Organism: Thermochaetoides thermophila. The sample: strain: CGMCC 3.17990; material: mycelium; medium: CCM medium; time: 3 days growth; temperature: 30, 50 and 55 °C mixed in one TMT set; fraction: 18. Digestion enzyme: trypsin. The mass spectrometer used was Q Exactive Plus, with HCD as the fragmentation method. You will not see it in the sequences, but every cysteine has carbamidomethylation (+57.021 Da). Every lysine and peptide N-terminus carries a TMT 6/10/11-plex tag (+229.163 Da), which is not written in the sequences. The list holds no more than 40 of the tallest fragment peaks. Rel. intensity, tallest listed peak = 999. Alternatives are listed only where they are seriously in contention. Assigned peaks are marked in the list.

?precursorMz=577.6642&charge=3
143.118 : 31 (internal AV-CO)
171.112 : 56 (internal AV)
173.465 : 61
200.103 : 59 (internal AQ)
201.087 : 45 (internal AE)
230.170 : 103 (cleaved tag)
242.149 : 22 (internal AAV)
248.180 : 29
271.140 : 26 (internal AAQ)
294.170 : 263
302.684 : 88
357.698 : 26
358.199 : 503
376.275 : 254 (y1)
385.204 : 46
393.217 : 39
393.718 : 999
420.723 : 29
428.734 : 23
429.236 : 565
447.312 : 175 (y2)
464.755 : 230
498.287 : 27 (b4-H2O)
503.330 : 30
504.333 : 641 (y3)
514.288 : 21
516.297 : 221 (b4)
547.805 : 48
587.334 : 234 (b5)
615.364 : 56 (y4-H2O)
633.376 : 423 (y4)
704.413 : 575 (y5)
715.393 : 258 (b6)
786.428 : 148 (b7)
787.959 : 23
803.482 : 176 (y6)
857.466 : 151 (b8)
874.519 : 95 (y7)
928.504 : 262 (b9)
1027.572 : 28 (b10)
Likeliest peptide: GASAAQAAAVAEGAK [confident, 99%]
Theoretical neutral mass: 1729.9728 Da
Precursor mass error: -1.2 ppm
Cleavages seen: 11 of 14
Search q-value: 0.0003
Source protein: Zinc finger domain-containing protein (CTHT_0036810, G0S7M0)
Residues: 151-165
Residues whose order the peaks leave open: G1-A4